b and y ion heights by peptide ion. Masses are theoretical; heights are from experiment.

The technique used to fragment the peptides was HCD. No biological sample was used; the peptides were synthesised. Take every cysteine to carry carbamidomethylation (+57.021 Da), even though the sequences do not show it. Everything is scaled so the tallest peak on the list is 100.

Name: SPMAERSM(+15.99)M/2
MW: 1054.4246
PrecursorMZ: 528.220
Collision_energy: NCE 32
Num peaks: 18
150.0583 5 y1
185.0921 37 b2
297.0937 2 y2
316.1326 7 b3
380.1763 3 b7^2
384.1258 2 y3
387.1697 5 b4
436.1772 2 y7^2
453.6940 3 b8^2
484.7036 46 y8^2
540.2269 10 y4
669.2695 30 y5
672.3134 3 b6
740.3066 100 y6
759.3454 2 b7
871.3470 79 y7
906.3808 1 b8
968.3998 3 y8

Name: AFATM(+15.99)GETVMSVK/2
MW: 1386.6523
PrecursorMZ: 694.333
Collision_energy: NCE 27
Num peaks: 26
147.1128 13 y1
219.1128 70 b2
246.1812 7 y2
290.1499 30 b3
333.2133 27 y3
391.1976 14 b4
464.2537 23 y4
499.2383 31 y9^2
538.2330 7 b5
549.7621 65 y10^2
563.3221 9 y5
585.2807 36 y11^2
595.2545 1 b6
658.8149 16 y12^2
664.3698 25 y6
724.2971 3 b7
793.4124 12 y7
825.3447 2 b8
850.4339 100 y8
924.4131 3 b9
997.4693 57 y9
1055.4536 2 b10
1098.5170 49 y10
1142.4857 2 b11
1169.5541 47 y11
1241.5541 1 b12

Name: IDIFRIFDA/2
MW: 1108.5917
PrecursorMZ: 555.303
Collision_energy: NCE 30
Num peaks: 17
205.0819 35 y2
229.1183 76 b2
323.1896 2 b5^2
342.2024 10 b3
352.1503 8 y3
379.7316 2 b6^2
441.2476 10 y7^2
465.2344 1 y4
510.7793 4 b8^2
621.3355 25 y5
645.3719 18 b5
758.4559 20 b6
768.4039 84 y6
881.4880 100 y7
905.5244 25 b7
996.5149 96 y8
1020.5513 9 b8

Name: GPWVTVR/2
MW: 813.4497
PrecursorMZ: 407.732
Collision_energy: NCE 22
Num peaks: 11
155.0815 38 b2
175.1190 5 y1
274.1874 6 y2
330.6950 10 y5^2
341.1608 35 b3
375.2350 57 y3
379.2214 34 y6^2
440.2292 7 b4
474.3035 86 y4
541.2769 2 b5
660.3828 100 y5

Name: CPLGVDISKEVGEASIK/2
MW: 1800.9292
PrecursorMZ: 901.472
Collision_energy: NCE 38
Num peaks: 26
147.1128 27 y1
258.0907 21 b2
260.1969 15 y2
347.2289 15 y3
371.1747 100 b3
418.2660 17 y4
428.1962 43 b4
527.2646 13 b5
547.3086 4 y5
604.3301 30 y6
642.2916 16 b6
703.3985 18 y7
716.3881 3 y14^2
755.3756 6 b7
772.9302 3 y15^2
821.4565 3 y16^2
832.4411 19 y8
842.4077 3 b8
960.5360 9 y9
1047.5681 22 y10
1160.6521 12 y11
1198.6136 3 b11
1275.6791 20 y12
1374.7474 7 y13
1431.7689 12 y14
1544.8530 3 y15

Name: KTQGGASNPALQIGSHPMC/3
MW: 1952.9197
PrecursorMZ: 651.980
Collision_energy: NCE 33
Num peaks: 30
179.0485 60 y1
230.1499 2 b2
310.0890 8 y2
358.2085 3 b3
372.6854 20 b8^2
401.1727 2 y7^2
407.1417 66 y3
421.2118 31 b9^2
456.7303 18 b10^2
465.2020 1 y8^2
472.2514 3 b5
513.2723 6 b11^2
543.2885 8 b6
544.2006 9 y4
577.3016 2 b12^2
605.7890 3 y11^2
630.3206 7 b7
631.2327 5 y5
633.8437 2 b13^2
688.2542 46 y6
706.3265 2 y13^2
744.3635 100 b8
801.3382 30 y7
888.4465 1 b18^2
912.4534 25 b10
929.3968 11 y8
1025.5375 10 b11
1042.4808 15 y9
1113.5179 1 y10
1153.5961 4 b12

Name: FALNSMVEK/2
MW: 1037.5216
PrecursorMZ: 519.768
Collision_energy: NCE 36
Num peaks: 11
147.1128 21 y1
219.1128 100 b2
276.1554 35 y2
297.1518 10 y5^2
332.1969 3 b3
375.2238 45 y3
506.2643 19 y4
593.2963 42 y5
707.3392 66 y6
820.4233 71 y7
891.4604 35 y8

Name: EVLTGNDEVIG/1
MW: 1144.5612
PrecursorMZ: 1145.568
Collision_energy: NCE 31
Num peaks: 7
229.1183 76 b2
342.2024 49 b3
443.2500 46 b4
614.3144 27 b6
729.3414 97 b7
858.3840 100 b8
957.4524 53 b9

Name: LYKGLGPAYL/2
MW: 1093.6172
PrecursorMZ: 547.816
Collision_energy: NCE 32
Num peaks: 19
132.1019 33 y1
277.1547 9 b2
295.1652 67 y2
365.2183 10 b7^2
366.2024 2 y3
400.7369 8 b8^2
405.2496 2 b3
462.2711 11 b4
463.2551 11 y4
482.2686 1 b9^2
520.2766 13 y5
575.3552 16 b5
632.3766 23 b6
690.3821 6 y7
729.4294 2 b7
800.4665 100 b8
818.4771 64 y8
963.5298 22 b9
981.5404 22 y9

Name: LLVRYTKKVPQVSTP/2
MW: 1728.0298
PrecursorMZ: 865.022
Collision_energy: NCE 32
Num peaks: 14
116.0706 11 y1
227.1754 9 b2
482.3449 11 b4
551.3608 14 b9^2
599.8871 8 b10^2
628.3301 24 y6
663.9164 41 b11^2
713.4507 71 b12^2
746.4559 8 b6
756.9667 31 b13^2
807.4905 96 b14^2
874.5509 26 b7
1002.6459 43 b8
1101.7142 100 b9